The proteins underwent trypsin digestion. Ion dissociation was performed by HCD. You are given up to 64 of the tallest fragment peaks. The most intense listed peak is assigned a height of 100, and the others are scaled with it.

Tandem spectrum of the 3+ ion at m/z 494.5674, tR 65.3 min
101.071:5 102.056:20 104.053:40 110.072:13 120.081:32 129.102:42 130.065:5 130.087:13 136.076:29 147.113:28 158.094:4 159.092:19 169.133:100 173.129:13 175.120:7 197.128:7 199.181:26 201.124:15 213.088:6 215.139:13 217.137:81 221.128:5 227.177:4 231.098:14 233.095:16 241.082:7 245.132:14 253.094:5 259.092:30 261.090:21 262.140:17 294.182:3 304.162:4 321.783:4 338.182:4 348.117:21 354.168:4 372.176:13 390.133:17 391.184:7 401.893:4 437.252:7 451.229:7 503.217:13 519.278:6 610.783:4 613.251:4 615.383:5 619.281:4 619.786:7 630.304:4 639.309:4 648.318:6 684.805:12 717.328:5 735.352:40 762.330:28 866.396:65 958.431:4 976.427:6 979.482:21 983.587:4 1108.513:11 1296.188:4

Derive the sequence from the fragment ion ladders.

Converting the precursor at m/z 494.5674 (3+) to neutral mass gives 1480.680 Da.

y ladder (C-terminus first), start = water + proton (19.018):
y1 147.113: +128.095 = K
y2 262.140: +115.027 = maybe D
y3 391.184: +129.044 = E
y4 519.278: +128.094 = K
y5 648.318: +129.040 = E
y6 735.352: +87.034 = S
y7 866.396: +131.044 = M
y8 979.482: +113.086 = L/I
y9 1108.513: +129.031 = E
Difference between MH+ and the last y ion: 373.17 = a gap that this step does not resolve

b-ion series, N-terminus onward, starting at 1.007 (a proton):
b2 245.132: +244.125 = a gap consistent with F + P, or L/I + M
b4 503.217: +258.085 = maybe E + E

From b 245.132, y 1108.513 and the neutral mass: 129.05 = E

These steps get as far as <244.125>EELMSEKE<115.027>K, leaving the gaps open. Read L as L or I.

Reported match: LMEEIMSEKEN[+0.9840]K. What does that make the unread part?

- LM: calculated 244.125, observed 244.125
- N[+0.9840]: calculated 115.027, observed 115.027
The peptide's calculated mass is 1480.679 Da.

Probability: 0.99
Ion assignments: 102.056 immonium E | 104.053 immonium M | 129.102 y1-H2O | 130.087 y1-NH3 | 147.113 y1 | 217.137 a2 | 245.132 b2 | 262.140 y2 | 354.168 internal-EEI-H2O | 372.176 internal-EEI | 390.133 internal-MEE | 391.184 y3 | 503.217 b4 | 519.278 y4 | 610.783 b10²⁺ | 619.281 y10²⁺ | 630.304 y5-H2O | 648.318 y5 | 684.805 y11²⁺ | 735.352 y6 | 866.396 y7 | 979.482 y8 | 1108.513 y9